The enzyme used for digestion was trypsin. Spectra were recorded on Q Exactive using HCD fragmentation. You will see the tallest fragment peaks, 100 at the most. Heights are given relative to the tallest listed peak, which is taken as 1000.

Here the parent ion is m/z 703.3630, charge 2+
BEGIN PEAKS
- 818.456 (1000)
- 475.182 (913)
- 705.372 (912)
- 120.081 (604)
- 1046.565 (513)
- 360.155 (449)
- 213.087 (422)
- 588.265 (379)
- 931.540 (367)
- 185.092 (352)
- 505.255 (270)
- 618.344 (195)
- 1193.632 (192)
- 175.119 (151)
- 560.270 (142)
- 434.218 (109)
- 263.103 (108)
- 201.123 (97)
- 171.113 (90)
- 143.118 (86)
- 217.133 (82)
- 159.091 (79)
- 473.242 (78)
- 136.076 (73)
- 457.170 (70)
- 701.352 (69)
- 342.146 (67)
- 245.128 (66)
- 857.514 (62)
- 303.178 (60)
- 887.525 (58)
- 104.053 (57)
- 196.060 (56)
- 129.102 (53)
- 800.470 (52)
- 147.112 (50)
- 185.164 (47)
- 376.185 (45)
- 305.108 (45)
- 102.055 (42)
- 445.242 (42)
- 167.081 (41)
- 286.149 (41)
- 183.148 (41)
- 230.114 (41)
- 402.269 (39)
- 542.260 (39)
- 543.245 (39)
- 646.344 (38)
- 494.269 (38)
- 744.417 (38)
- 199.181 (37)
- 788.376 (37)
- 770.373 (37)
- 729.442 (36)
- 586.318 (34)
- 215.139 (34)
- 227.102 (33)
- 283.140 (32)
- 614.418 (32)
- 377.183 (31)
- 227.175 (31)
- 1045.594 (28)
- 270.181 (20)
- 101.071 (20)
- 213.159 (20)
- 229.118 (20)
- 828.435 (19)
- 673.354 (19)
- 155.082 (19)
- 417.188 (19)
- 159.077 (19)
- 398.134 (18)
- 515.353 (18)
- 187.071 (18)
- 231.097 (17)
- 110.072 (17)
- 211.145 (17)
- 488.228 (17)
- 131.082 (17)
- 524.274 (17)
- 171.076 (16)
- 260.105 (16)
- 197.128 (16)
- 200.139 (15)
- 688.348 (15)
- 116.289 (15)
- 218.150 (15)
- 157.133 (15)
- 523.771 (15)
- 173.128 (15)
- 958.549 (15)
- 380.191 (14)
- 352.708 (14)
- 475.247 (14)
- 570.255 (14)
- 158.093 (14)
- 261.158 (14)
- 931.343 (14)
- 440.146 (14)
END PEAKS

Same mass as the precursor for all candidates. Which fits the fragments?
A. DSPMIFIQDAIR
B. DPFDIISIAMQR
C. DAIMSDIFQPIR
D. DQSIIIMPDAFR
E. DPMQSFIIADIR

Answer: B, DPFDIISIAMQR. How many b and y ions match? 1 for A, 16 for B, 2 for C, 1 for D and 3 for E.

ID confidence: 0.99
Peak labels:
- Q immonium, 101.071
- M immonium, 104.053
- F immonium, 120.081
- y1-NH3, 158.093
- int(IS-CO), 173.128
- y1, 175.119
- a2, 185.092
- int(II-CO), 199.181
- int(IS), 201.123
- b2, 213.087
- int(PF-CO), 217.133
- int(II), 227.175
- int(DI), 229.118
- int(PF), 245.128
- int(MQ), 260.105
- int(FD), 263.103
- y2-NH3, 286.149
- y2, 303.178
- b3-H2O, 342.146
- b3, 360.155
- int(FDI), 376.185
- y3-NH3, 417.188
- y3, 434.218
- b4-H2O, 457.170
- int(PFDI), 473.242
- b4, 475.182
- y4-NH3, 488.228
- y4, 505.255
- a5, 560.270
- b5-H2O, 570.255
- b5, 588.265
- y5, 618.344
- a6, 673.354
- y6-NH3, 688.348
- b6, 701.352
- y6, 705.372
- b7-H2O, 770.373
- b7, 788.376
- y7, 818.456
- y8, 931.540
- y9, 1046.565
- y10, 1193.632